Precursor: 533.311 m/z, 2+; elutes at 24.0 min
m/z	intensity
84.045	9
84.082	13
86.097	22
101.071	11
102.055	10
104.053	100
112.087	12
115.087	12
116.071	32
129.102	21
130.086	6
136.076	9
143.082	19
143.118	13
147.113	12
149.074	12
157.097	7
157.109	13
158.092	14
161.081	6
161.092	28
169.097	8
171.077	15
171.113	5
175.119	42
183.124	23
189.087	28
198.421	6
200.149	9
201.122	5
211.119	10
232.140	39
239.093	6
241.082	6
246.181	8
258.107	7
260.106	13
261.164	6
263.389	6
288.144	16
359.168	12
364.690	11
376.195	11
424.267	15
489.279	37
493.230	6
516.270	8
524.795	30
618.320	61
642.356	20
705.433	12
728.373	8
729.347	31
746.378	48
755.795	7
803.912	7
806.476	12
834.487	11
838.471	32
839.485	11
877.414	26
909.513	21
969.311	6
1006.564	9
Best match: RAPVPLAEGR (confident)
Modifications: none
Monoisotopic mass: 1064.6091 Da
Residues whose order the peaks leave open: P3-V4, L6-A7
Explained peaks: 175.119 y1+; 232.140 y2+; 838.471 y8+; 524.795 prec-NH3++; 86.097 Imm-L/I; 909.513 y9+; 642.356 y6+; 424.267 b4+; 158.092 y1-NH3+; 157.109 y1-H2O+; 112.087 Imm-R-NH3; 705.433 b7+; 834.487 b8+; 102.055 Imm-E; 211.119 b2-NH3+; 84.045 Imm-E-H2O; 200.149 a2+; 258.107 internal AEG; 261.164 b5++

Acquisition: Protease: trypsin. Fragmentation was carried out by HCD, with Q Exactive as the instrument.